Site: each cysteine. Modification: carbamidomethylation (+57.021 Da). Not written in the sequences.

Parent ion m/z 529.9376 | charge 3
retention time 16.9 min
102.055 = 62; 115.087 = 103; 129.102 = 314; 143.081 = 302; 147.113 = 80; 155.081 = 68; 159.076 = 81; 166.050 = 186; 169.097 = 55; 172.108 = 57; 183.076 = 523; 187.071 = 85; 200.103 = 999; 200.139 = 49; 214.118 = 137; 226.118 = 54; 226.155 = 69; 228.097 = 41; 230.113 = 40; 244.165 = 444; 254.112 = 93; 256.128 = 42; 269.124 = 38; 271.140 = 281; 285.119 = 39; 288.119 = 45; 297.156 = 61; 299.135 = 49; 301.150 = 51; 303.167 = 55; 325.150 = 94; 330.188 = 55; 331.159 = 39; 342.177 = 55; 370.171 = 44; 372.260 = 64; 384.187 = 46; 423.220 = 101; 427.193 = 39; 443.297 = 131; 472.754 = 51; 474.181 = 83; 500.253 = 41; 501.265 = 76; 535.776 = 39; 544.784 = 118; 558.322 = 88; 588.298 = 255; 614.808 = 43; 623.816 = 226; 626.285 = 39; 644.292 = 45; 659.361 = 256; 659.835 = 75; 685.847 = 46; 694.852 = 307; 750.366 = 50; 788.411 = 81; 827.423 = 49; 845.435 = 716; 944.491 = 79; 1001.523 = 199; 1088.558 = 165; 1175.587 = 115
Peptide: AQAAASSGVGETDAKPK
Estimated confidence: high
Precursor error: +0.6 ppm | Matched intensity: 84% | Taxon: Marchantia polymorpha | Measured neutral mass: 1586.791 Da | Residues whose order the peaks leave open: A1-Q2
Peak assignments: 147.113: y1, 244.165: y2, 372.260: y3, 443.297: y4, 558.322: y5, 330.188: y6^2+, 788.411: y7, 845.435: y8, 423.220: y8^2+, 472.754: y9^2+, 1001.523: y10, 501.265: y10^2+, 1088.558: y11, 544.784: y11^2+, 1175.587: y12, 588.298: y12^2+, 623.816: y13^2+, 694.852: y15^2+, 200.103: b2, 271.140: b3, 342.177: b4, 644.292: b8, 129.102: y1-H2O, 226.155: y2-H2O, 827.423: y8-H2O, 535.776: y11-H2O^2+, 614.808: y13-H2O^2+, 685.847: y15-H2O^2+, 750.366: y16-NH3^2+, 183.076: b2-NH3, 254.112: b3-NH3, 325.150: b4-NH3, 626.285: b8-H2O, 172.108: a2, 115.087: int(AA-CO), 143.081: int(AA), 159.076: int(AS), 187.071: int(GE), 200.139: int(AK), 214.118: int(AAA), 230.113: int(AAS), 288.119: int(GET), 301.150: int(AAAS), 331.159: int(SSGV), 102.055: E immonium

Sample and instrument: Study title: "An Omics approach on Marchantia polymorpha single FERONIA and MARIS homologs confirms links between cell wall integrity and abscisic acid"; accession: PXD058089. Origin (species): Marchantia polymorpha. Proteolysis was carried out with trypsin. The instrument in this experiment was Q Exactive Plus; ions were fragmented by HCD.